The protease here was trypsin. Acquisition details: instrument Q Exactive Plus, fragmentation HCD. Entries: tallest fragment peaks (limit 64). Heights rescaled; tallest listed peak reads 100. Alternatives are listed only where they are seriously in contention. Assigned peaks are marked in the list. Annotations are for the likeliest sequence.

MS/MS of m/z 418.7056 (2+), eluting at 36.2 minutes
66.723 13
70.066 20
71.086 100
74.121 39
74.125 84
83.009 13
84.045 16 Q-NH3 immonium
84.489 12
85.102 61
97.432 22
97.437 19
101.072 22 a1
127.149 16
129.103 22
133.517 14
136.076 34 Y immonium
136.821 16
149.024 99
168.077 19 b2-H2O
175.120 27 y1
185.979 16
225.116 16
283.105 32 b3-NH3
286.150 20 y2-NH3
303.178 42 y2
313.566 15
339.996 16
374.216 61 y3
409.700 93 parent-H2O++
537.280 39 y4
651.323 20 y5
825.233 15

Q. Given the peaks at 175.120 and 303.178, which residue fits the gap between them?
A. Here the gap is 128.058, a match for glutamine (Q) with its residue mass of 128.059.

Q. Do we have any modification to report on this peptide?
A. No, there is none to report.

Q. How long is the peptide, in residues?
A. 7 residues in total.

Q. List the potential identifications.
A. QGNYAQR, 0.99

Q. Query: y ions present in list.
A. y1, y2, y3, y4 and y5.